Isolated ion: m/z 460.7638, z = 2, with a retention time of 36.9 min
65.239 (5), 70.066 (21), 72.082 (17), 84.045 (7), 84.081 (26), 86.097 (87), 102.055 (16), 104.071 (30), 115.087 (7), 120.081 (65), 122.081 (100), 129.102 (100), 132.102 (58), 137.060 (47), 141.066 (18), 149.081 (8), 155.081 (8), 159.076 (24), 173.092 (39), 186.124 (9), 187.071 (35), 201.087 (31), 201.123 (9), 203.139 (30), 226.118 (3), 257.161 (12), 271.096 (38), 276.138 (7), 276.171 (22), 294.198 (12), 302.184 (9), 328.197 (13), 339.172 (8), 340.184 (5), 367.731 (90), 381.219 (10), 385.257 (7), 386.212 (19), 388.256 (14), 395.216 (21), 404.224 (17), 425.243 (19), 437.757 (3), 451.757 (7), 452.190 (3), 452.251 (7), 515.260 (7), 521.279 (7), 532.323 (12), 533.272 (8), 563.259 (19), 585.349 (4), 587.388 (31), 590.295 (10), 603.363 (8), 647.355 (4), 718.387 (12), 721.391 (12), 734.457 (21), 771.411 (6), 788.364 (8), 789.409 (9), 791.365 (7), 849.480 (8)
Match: ADFKAGKAL
Assignment confidence: 99%
Calculated monoisotopic mass: 919.5127 Da; Mass error: +0.4 ppm; Intensity explained: 51%; Backbone bonds with an ion: 7 of 8; Organism: Homo sapiens; Neutral mass: 919.513 Da; Residues whose order the peaks leave open: K4-A5
Peak annotations: 132.102 (y1+), 203.139 (y2+), 388.256 (y4+), 587.388 (y6+), 294.198 (y6++), 734.457 (y7+), 367.731 (y7++), 849.480 (y8+), 425.243 (y8++), 187.071 (b2+), 533.272 (b5+), 590.295 (b6+), 718.387 (b7+), 395.216 (b8++), 515.260 (b5-H2O+), 771.411 (b8-H2O+), 386.212 (b8-H2O++), 159.076 (a2+), 451.757 (prec-H2O++), 452.251 (prec-NH3++), 186.124 (internal GK), 257.161 (internal KAG), 276.171 (internal FK), 328.197 (internal AGKA), 385.257 (internal KAGK), 84.081 (imm. K-NH3), 86.097 (imm. L/I), 120.081 (imm. F)

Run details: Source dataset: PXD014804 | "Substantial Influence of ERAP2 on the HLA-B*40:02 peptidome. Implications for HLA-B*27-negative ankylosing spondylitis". Species: Homo sapiens. The sample: strain: HMy2.C1R transfected with HLA-B*40:02; material: B lymphoblastoid cells; extract: HLA class I-bound peptides (W6/32 immunoaffinity, acid elution). There was no protease digestion in this experiment. Spectra were recorded on Q Exactive using HCD fragmentation.